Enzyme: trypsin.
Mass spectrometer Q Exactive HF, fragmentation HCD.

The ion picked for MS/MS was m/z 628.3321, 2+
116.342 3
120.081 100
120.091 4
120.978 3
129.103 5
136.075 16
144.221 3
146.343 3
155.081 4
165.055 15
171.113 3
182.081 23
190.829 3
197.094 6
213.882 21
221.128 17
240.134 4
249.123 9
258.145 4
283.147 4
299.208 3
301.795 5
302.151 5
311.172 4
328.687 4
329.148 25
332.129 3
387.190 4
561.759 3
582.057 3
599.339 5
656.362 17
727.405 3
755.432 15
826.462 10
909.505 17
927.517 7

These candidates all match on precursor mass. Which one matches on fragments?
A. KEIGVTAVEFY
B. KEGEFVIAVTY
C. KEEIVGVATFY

C fits best. The matched b and y ions number 4 for A, 2 for B and 10 for C.

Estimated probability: 0.99
Peaks accounted for:
| m/z | ion |
|---|---|
| 120.08 | imm. F |
| 136.08 | imm. Y |
| 171.11 | internal VA |
| 182.08 | y1 |
| 221.13 | internal TF-CO |
| 240.13 | b2-H2O |
| 249.12 | internal TF |
| 258.15 | b2 |
| 328.69 | b6++ |
| 329.15 | y2 |
| 387.19 | b3 |
| 599.34 | b5 |
| 656.36 | b6 |
| 755.43 | b7 |
| 826.46 | b8 |
| 909.51 | b9-H2O |
| 927.52 | b9 |